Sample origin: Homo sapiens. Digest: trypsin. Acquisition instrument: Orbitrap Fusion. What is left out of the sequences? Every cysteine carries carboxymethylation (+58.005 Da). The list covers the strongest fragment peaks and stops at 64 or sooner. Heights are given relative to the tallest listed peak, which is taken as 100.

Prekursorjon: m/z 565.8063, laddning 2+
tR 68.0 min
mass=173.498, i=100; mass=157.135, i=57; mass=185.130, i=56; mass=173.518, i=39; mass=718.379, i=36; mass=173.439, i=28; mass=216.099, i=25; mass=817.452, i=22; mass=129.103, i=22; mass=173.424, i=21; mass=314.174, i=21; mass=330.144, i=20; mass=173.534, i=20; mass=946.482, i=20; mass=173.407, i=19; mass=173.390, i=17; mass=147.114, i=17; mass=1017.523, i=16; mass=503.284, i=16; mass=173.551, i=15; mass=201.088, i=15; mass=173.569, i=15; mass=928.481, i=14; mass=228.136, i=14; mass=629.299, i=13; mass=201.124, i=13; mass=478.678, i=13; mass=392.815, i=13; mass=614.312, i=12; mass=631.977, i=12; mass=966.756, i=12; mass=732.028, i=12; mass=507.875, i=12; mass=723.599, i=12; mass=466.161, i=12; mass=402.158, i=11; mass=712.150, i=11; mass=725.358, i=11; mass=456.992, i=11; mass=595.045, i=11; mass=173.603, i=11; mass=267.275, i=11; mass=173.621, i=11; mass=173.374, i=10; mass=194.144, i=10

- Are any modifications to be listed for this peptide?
  No modification to report.

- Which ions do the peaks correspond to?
  y1 +K at 147.114, y4 +NIE at 503.284, y6 +SQ at 718.379, y7 +V at 817.452, y8 +E at 946.482, y9 +A at 1017.523, b2 +LA at 185.130, b3 +E at 314.174, y1-18 at 129.103, y5-17 at 614.312, y8-18 at 928.481, b7-17 at 725.358, a2 at 157.135, int. SQN at 330.144

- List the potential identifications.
  LAEVSQNIEK (confidence 99%)